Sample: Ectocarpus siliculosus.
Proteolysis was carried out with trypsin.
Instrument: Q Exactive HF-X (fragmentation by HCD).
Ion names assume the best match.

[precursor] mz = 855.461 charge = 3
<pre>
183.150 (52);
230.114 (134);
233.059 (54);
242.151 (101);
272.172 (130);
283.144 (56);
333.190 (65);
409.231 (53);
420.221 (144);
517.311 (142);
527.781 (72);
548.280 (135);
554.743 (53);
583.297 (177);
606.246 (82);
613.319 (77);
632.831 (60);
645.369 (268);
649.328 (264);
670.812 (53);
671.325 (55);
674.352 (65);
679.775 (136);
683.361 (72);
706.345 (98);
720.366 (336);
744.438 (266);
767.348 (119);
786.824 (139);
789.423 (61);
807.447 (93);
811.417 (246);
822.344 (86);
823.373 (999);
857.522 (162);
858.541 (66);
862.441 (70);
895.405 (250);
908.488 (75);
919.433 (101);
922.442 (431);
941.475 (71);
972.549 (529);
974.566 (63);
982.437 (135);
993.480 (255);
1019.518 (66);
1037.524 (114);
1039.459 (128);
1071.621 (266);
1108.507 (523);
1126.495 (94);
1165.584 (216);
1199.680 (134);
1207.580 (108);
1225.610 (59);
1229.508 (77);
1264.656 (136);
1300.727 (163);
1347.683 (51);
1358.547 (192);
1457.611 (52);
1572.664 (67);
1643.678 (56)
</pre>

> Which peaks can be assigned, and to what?
y4 517.311, y5 645.369, y6 744.438, y7 857.522, y8 972.549, y9 1071.621, y10 1199.680, y11 1300.727, b2 242.151, b8 908.488, b9 1037.524, b10 1165.584, b10^2 583.297, b11 1264.656, b11^2 632.831, b12^2 683.361, b7-H2O 789.423, b9-H2O 1019.518, b12-H2O 1347.683, b12-H2O^2 674.352

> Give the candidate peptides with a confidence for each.
1. IQVEHTVTEQVTQVDLVQTQIR - near certain, 99%